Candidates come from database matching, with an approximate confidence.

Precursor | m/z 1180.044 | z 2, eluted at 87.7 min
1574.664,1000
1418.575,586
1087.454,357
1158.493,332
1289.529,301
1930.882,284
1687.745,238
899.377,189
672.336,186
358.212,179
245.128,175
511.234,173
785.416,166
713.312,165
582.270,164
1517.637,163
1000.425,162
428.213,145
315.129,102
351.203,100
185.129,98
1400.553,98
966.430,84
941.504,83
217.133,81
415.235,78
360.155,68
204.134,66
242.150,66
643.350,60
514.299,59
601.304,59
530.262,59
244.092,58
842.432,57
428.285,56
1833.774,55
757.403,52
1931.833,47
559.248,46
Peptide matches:
* LAGADPFLGVEMASTGEMAC(+57.02)FGK 99%
Elemental formula: C102H159N25O33S3; Cleavages seen: 17 of 22; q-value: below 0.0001; Protein's organism: Sordaria macrospora; Precursor neutral mass: 2358.073 Da; Order not shown by the fragments: L1-A2, A4-D5, P6-F7, G16-E17, G22-K23
Ion assignments: b2 = 185.129 | y2 = 204.134 | internal-PF-CO = 217.133 | b3 = 242.150 | internal-GAD = 244.092 | internal-PF = 245.128 | internal-AGAD = 315.129 | y3 = 351.203 | internal-PFL = 358.212 | internal-DPF = 360.155 | internal-PFLG = 415.235 | b5 = 428.213 | y4 = 511.234 | internal-PFLGV = 514.299 | y5 = 582.270 | b7 = 672.336 | y6 = 713.312 | b8 = 785.416 | b9 = 842.432 | y8 = 899.377 | b10 = 941.504 | y18²⁺ = 966.430 | y9 = 1000.425 | y10 = 1087.454 | y11 = 1158.493 | y12 = 1289.529 | y13-H2O = 1400.553 | y13 = 1418.575 | y14 = 1517.637 | y15 = 1574.664 | y16 = 1687.745

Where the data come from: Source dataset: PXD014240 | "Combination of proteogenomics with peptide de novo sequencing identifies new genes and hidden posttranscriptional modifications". Biological source: Sordaria macrospora. Conditions of this sample: strain: R19027 (wild type); genotype: wild type; genome: PRJNA391581; material: mycelium; time: 7 days; medium: BMM liquid medium; method: trypsin digestion, pH 8. Protease: trypsin.